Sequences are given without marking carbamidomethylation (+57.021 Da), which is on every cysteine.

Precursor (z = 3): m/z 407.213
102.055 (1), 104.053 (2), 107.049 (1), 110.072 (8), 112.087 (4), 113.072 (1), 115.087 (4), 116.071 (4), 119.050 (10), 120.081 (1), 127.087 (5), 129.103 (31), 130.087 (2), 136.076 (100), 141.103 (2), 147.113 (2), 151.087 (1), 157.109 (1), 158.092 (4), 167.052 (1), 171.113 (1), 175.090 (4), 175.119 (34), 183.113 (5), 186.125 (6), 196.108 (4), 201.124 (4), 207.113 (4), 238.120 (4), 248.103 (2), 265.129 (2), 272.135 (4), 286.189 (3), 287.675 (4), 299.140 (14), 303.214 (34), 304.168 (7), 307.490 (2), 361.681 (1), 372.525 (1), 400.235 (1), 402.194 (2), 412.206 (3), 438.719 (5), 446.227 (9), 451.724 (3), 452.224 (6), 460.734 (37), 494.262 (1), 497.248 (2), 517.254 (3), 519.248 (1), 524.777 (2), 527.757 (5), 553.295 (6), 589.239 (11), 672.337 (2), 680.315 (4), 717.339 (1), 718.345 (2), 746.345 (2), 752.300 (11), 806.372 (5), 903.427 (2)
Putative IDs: {"NGKPTDRFER": "99%"}
Modifications: none
Formula: C51H82N18O17
Monoisotopic mass: 1218.6105 Da
Intensity explained: 27%
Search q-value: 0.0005
Taxon: Neurospora crassa
Residues whose order the peaks leave open: R7-E9
Peak labels: 102.06: Imm-E, 112.09: Imm-R-NH3, 120.08: Imm-F, 157.11: y1-H2O, 158.09: y1-NH3, 175.12: y1, 304.17: y4^2+, 307.49: y7^3+, 361.68: y5^2+, 412.21: y6^2+, 451.72: y7-H2O^2+, 452.22: y7-NH3^2+, 460.73: y7^2+, 524.78: y8^2+, 553.30: y9^2+, 746.35: internal PTDRFE, 806.37: y6-NH3, 903.43: y7-NH3

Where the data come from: The sample originates from Neurospora crassa. Sample conditions: strain: FGSC 2489; genotype: wild type; medium: Vogel's salts, pre-grown on 2% sucrose; treatment: D-galacturonic acid + L-rhamnose; dose: 1 mM each; time: 2 minute. The enzyme used for digestion was trypsin. Mass spectrometer: Q Exactive.